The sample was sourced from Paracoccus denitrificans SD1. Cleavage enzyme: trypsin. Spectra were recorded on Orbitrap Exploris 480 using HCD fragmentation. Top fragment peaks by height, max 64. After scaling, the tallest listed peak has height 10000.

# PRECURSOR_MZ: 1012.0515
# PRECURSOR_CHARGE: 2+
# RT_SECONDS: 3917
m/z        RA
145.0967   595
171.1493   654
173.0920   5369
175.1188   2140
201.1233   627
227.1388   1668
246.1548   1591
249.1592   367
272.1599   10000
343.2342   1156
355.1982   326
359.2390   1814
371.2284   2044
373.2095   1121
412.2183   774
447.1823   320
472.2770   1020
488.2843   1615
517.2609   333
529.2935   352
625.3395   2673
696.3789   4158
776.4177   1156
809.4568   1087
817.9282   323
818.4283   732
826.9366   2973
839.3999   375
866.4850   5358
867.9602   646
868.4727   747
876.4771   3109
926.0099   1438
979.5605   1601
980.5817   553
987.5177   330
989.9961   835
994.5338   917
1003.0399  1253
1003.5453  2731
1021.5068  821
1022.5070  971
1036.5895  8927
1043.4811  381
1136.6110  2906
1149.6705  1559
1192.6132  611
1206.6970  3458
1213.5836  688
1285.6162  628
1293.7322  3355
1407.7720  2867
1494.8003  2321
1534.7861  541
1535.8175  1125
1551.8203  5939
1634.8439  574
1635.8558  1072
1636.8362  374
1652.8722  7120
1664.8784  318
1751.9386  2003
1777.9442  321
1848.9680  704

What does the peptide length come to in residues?
Residues: 21.

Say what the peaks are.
[(175.1188, "y1"), (246.1548, "y2"), (359.2390, "y3"), (488.2843, "y4"), (625.3395, "y5"), (696.3789, "y6"), (809.4568, "y7"), (866.4850, "y8"), (979.5605, "y9"), (1036.5895, "y10"), (1149.6705, "y11"), (1206.6970, "y12"), (1293.7322, "y13"), (1407.7720, "y14"), (1494.8003, "y15"), (1551.8203, "y16"), (776.4177, "y16^2"), (1652.8722, "y17"), (826.9366, "y17^2"), (1751.9386, "y18"), (876.4771, "y18^2"), (926.0099, "y19^2"), (173.0920, "b2"), (272.1599, "b3"), (371.2284, "b4"), (472.2770, "b5"), (529.2935, "b6"), (987.5177, "b11"), (1535.8175, "b17"), (1664.8784, "b18"), (1777.9442, "b19"), (1848.9680, "b20"), (1534.7861, "y16-NH3"), (1634.8439, "y17-H2O"), (1635.8558, "y17-NH3"), (817.9282, "y17-H2O^2"), (818.4283, "y17-NH3^2"), (867.9602, "y18-NH3^2"), (145.0967, "a2"), (343.2342, "a4"), (1003.0399, "precursor-H2O^2"), (1003.5453, "precursor-NH3^2"), (201.1233, "internal-VT")]

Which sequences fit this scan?
TAVVTGSNSGIGLGIAHELAR
Reliability: 0.99
Could also be: n/a

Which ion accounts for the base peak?
Ion: b3. m/z: 272.1599. Corresponds to the first 3 residues (TAV), charge 1+.

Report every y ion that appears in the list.
y1, y2, y3, y4, y5, y6, y7, y8, y9, y10, y11, y12, y13, y14, y15, y16, y17, y18 and y19.

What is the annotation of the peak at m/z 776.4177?
m/z 776.4177 represents y16^2, namely the last 16 residues (GSNSGIGLGIAHELAR), charge 2+.

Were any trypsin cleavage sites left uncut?
No missed cleavages.